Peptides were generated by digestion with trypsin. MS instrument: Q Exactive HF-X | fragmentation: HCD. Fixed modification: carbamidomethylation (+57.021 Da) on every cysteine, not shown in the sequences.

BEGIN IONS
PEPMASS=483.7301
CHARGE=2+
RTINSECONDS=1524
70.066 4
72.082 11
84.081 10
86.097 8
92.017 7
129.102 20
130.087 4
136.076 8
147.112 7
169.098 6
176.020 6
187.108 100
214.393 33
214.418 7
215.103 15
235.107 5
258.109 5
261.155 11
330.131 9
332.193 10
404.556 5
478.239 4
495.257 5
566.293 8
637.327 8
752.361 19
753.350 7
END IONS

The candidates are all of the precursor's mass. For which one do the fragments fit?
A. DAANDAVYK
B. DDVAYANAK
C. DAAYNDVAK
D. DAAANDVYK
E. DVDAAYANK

E, peptide DVDAAYANK. b and y ions matched in the spectrum: 2 for A, 5 for B, 2 for C, 2 for D and 9 for E.

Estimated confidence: very high
Fragment assignments: 72.082 [imm V] | 84.081 [imm K-NH3] | 129.102 [y1-H2O] | 130.087 [y1-NH3] | 136.076 [imm Y] | 147.112 [y1] | 187.108 [a2] | 215.103 [b2] | 235.107 [internal AY] | 258.109 [internal DAA] | 261.155 [y2] | 330.131 [b3] | 332.193 [y3] | 478.239 [y4-NH3] | 495.257 [y4] | 566.293 [y5] | 637.327 [y6] | 752.361 [y7]